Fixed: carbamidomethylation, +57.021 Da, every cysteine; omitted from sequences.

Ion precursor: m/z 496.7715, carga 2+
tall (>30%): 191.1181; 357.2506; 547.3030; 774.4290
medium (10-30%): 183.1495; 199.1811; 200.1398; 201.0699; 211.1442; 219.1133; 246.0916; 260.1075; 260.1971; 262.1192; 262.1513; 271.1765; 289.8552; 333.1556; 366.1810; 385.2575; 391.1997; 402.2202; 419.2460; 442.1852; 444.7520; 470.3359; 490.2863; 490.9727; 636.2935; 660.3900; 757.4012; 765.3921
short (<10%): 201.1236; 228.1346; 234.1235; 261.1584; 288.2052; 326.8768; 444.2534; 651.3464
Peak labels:
191.1181	a2+
200.1398	int(NI-CO)
219.1133	b2+
228.1346	int(NI)
234.1235	int(FN-CO)
260.1075	int(GAM)
262.1192	int(FN)
271.1765	y2-NH3+
288.2052	y2+
333.1556	b3+
402.2202	y3-NH3+
419.2460	y3+
490.2863	y4+
547.3030	y5+
660.3900	y6+
757.4012	y7-NH3+
774.4290	y7+
Best match: AFNIGAMIR, probability 99%
Modifications: none; Molecular formula: C44H73N13O11S; Theoretical neutral mass: 991.5273 Da; Precursor error: +1.1 ppm; Bond coverage: 6 of 8; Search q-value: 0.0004; Precursor neutral mass: 991.528 Da; Cleavage: one end was not made by the enzyme

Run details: Experimental condition: organism: Escherichia coli prey with Bdellovibrio bacteriovorus predator; strain: B. bacteriovorus HD100 Δbd0875 on E. coli S17-1; material: empty bdelloplasts enriched by Percoll gradient; genotype: predator deletion of bd0875 (MIDAS adhesin). Proteins were proteolysed with trypsin. Instrument: Q Exactive (fragmentation by HCD).